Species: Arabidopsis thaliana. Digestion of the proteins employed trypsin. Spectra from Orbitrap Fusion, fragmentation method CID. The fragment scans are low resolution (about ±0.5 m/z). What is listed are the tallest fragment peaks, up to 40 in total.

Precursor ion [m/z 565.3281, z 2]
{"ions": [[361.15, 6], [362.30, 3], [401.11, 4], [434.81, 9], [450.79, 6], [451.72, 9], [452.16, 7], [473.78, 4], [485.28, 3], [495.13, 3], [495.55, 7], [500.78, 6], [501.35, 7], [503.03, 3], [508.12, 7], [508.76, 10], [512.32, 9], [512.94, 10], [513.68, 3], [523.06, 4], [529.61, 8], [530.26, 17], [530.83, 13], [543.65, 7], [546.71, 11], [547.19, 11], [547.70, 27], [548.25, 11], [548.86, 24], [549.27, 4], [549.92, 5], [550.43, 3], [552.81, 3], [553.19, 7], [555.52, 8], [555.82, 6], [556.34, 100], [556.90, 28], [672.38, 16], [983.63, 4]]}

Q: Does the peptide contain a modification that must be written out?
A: Modifications to report: none.

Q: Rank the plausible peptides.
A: ELSKPVDTLK (0.99)

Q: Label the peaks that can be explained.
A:
mz,ion
361.15,y3
500.78,y9++
556.34,prec-H2O++
672.38,y6

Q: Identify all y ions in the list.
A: y3, y6 and y9.

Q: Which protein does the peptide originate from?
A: Metal ion-binding protein (At3g62010, F4IX22), residues 968 to 977 (shared; other genes: 1).